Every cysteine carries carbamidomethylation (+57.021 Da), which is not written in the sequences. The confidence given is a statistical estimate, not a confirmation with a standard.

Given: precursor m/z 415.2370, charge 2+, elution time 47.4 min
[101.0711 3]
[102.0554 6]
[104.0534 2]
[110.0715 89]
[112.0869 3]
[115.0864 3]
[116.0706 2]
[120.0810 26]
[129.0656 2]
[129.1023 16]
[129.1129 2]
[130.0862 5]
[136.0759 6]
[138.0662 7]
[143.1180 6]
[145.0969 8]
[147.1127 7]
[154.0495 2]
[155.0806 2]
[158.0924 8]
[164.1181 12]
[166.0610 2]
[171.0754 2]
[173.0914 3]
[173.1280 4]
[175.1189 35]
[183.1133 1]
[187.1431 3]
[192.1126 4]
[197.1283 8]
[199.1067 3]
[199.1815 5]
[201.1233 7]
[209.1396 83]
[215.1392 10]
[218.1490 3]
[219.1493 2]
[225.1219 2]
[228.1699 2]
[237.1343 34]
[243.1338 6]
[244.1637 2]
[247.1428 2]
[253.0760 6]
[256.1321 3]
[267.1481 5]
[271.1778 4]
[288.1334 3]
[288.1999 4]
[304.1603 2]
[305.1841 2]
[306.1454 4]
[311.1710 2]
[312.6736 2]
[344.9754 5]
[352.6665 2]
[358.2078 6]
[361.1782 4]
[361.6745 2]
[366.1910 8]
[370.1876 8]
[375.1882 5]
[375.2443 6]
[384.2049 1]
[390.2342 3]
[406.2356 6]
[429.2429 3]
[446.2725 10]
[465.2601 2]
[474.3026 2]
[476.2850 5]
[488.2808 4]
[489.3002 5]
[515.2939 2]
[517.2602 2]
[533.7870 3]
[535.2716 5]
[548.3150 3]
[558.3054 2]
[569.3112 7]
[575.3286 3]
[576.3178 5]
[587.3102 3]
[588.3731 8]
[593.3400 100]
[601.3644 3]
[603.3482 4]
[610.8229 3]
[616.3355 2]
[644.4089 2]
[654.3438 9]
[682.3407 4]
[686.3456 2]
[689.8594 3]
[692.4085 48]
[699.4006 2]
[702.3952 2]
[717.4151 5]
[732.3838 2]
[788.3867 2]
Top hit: HVFASLR, secure
PTMs: none
Precursor error: -1.4 ppm
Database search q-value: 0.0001
Measured neutral mass: 828.459 Da
What each peak is: 110.0715 imm H, 112.0869 imm R-NH3, 120.0810 imm F, 129.1129 imm R, 158.0924 y1-NH3, 173.1280 int(SL-CO), 175.1189 y1, 183.1133 int(SL-H2O), 201.1233 int(SL), 209.1396 a2, 219.1493 int(VF-CO), 237.1343 b2, 247.1428 int(VF), 271.1778 y2-NH3, 288.1334 int(FAS-H2O), 288.1999 y2, 306.1454 int(FAS), 358.2078 y3-NH3, 366.1910 b3-H2O, 384.2049 b3, 406.2356 prec-H2O++, 429.2429 y4-NH3, 446.2725 y4, 575.3286 y5-H2O, 576.3178 y5-NH3, 593.3400 y5, 692.4085 y6

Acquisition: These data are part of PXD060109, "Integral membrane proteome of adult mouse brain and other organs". Source species: Mus musculus. Recorded for this sample: genotype: wild type; material: spleen; extract: integral membrane fraction (carbonate-extracted); time: adult. Cleaved with trypsin.